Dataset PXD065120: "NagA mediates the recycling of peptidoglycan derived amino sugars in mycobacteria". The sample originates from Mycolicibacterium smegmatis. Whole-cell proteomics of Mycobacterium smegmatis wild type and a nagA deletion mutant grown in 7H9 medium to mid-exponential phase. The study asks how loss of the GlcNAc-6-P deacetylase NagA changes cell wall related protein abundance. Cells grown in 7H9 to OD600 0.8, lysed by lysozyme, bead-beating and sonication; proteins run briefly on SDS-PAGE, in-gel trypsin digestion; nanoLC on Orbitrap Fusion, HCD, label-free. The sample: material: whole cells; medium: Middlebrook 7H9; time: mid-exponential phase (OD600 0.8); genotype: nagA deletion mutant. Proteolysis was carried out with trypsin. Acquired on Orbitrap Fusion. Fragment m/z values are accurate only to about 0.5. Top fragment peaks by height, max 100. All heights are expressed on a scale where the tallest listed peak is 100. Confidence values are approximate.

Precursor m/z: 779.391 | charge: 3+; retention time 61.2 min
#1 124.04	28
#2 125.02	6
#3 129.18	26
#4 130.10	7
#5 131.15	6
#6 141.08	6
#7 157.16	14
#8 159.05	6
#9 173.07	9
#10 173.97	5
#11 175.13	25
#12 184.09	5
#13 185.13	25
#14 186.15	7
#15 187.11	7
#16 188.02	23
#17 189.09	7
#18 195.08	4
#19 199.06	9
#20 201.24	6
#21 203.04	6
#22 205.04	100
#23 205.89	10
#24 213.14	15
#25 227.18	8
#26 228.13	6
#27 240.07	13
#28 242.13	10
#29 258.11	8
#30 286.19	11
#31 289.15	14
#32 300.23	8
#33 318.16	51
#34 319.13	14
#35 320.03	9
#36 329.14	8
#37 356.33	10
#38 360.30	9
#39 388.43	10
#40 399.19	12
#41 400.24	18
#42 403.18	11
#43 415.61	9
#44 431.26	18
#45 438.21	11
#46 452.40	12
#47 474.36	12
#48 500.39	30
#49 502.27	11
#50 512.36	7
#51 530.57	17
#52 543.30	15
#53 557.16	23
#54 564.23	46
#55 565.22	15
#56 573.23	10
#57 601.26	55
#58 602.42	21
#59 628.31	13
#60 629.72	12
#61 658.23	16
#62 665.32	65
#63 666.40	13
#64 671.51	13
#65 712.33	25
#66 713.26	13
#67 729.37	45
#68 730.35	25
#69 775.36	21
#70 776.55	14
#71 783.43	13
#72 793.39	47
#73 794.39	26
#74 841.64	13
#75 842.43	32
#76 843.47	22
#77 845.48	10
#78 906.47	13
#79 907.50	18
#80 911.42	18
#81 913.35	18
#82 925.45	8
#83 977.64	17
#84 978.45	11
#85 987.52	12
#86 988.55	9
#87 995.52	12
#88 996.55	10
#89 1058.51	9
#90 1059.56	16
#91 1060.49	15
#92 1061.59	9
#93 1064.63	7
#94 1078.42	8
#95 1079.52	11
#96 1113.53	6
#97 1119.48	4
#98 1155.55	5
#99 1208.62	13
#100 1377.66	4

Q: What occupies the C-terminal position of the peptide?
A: R, that is, arginine.

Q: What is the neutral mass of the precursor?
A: Using (m/z − 1.00728) × 3, the mass is 2335.151 Da.

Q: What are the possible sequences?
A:
* GM[+15.9949]LLAAEKLDAETALQTGM[+15.9949]ANR (0.99)

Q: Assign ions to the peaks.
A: {"y1-H2O": 157.16, "y1": 175.13, "b2": 205.04, "y2": 289.15, "b3-H2O": 300.23, "b3": 318.16, "y3": 360.30, "b4": 431.26, "b5": 502.27, "y5": 564.23, "b6": 573.23, "y6": 665.32, "y6 isotope": 666.40, "b13-H2O 2+": 671.51, "y7-H2O": 775.36, "y7": 793.39, "y7 isotope": 794.39, "y8": 906.47, "b10": 1058.51, "y10": 1078.42}